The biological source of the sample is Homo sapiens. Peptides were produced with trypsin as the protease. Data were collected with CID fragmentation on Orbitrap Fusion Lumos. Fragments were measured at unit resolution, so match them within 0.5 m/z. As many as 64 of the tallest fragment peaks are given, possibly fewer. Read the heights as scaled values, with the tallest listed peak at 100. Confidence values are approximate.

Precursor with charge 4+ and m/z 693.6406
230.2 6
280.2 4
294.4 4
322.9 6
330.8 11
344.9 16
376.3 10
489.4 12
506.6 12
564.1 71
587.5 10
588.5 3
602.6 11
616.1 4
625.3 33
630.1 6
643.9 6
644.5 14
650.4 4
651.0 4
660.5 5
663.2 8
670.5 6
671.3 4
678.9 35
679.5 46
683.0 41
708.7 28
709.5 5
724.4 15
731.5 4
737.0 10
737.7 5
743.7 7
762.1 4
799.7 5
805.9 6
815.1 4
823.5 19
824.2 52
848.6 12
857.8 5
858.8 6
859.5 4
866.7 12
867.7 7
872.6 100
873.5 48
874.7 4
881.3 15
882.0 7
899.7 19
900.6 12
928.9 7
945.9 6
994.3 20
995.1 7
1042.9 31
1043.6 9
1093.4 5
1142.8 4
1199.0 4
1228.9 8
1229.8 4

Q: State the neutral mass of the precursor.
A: 2770.533 Da, obtained as 4 × (m/z − 1.00728).

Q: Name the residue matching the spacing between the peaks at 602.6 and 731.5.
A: The difference is 128.9, which corresponds to glutamate (E), residue mass 129.0.

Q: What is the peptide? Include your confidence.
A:
1. [TMT6plex]-K[TMT6plex]TPPEDC[Carbamidomethyl]EGPFRPAEILK[TMT6plex]: 99%

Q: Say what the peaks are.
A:
294.4 → b1 2+
344.9 → b2 2+
376.3 → y1
489.4 → y2
506.6 → b5 2+
564.1 → b6 2+
587.5 → b1
588.5 → b1 isotope
602.6 → y3
625.3 → b12 3+
660.5 → a2
678.9 → y10 2+
708.7 → b8 2+
724.4 → b15 3+
731.5 → y4
737.0 → b9 2+
743.7 → y11 2+
823.5 → y12 2+
881.3 → y13 2+
899.7 → y6
900.6 → y6 isotope
945.9 → y14 2+
994.3 → y15 2+
1042.9 → y16 2+
1093.4 → y17 2+

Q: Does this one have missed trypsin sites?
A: Number missed: 1, directly after K1.